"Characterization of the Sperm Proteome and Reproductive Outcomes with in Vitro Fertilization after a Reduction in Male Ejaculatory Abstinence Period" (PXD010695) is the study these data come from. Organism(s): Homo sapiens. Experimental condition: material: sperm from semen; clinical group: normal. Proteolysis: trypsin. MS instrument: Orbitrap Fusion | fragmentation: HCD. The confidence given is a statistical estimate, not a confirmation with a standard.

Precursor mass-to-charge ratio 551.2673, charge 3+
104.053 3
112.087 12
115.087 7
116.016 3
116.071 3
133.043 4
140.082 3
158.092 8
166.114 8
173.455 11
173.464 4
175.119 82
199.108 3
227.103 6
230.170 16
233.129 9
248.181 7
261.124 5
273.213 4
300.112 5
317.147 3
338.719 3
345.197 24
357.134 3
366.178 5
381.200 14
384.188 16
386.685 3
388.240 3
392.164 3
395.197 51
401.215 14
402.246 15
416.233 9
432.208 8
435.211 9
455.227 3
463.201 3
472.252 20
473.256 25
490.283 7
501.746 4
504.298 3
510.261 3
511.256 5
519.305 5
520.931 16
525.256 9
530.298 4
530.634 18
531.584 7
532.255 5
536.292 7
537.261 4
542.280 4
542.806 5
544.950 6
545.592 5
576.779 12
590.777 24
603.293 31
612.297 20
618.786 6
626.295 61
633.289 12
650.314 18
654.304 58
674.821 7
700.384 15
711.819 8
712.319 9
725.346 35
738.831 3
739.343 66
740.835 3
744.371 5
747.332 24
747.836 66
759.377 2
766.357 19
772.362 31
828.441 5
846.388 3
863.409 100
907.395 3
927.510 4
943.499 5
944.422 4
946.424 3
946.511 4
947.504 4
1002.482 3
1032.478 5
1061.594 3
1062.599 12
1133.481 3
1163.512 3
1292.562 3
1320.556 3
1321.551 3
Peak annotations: 175.119 y1; 401.215 y3; 472.252 y4; 603.293 y5; 766.357 y6; 863.409 y7; 432.208 y7^2+; 510.261 y8^2+; 618.786 y10^2+; 654.304 y11^2+; 345.197 b1; 416.233 b2; 473.256 b3; 633.289 b4; 395.197 b5^2+; 525.256 b7^2+; 590.777 b8^2+; 626.295 b9^2+; 674.821 b10^2+; 739.343 b11^2+; 158.092 y1-NH3; 384.188 y3-NH3; 455.227 y4-NH3; 846.388 y7-NH3; 1002.482 y8-NH3; 501.746 y8-NH3^2+; 772.362 b5-NH3; 386.685 b5-NH3^2+; 435.211 b6-NH3^2+; 1032.478 b7-NH3; 1163.512 b8-NH3; 388.240 a2; 545.592 parent-NH3^3+; 199.108 internal PE-CO; 227.103 internal PE; 233.129 internal PY-CO; 261.124 internal PY; 392.164 internal PYM; 463.201 internal PYMA; 104.053 M immonium; 112.087 R-NH3 immonium; 133.043 C(cam) immonium; 230.170 tag ion
Suggested sequence: [TMT6plex]-DAGC[Carbamidomethyl]RPYMAPER, probability 99%
Precursor mass error: -0.5 ppm; Cleavages seen: 11 of 11; Observed mass: 1650.780 Da; Residues the ladder does not order: none
Probably mixed in: [TMT6plex]-IQNDAGVR, 2+, precursor 551.31. Ions: 402.246 y4; 700.384 b4; 759.377 y7; 828.441 b6; 927.510 b7